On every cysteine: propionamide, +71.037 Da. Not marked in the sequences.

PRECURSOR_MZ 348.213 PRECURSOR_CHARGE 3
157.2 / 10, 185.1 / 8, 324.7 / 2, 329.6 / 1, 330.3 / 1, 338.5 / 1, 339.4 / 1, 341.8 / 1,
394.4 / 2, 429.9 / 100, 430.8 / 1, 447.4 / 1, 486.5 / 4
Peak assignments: {"394.4": "y6++", "429.9": "y7++ +A", "486.5": "y8++ +L", "185.1": "b2+ +AL", "157.2": "a2+ or y1-H2O+"}
Best candidate: ALAEELIKR
Confidence in the match: 0.99
Next best: none close
Elemental formula: C46H83N13O14
Theoretical neutral mass: 1041.6182 Da
Backbone bonds with an ion: 3 of 8
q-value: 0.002
Protein's organism: Clostridioides difficile
Observed mass: 1041.617 Da

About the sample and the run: Species: Clostridioides difficile 630. Experimental condition: strain: 630Δerm; material: cells; extract: cytosolic protein fraction; medium: brain heart infusion (BHI) complex medium; time: late exponential phase; internal standard: 15N-labelled cells grown on 15N-CDCM. The proteins were cleaved with trypsin. MS/MS on LTQ Orbitrap Velos, fragmentation by CID. The fragment scans are low resolution (about ±0.5 m/z).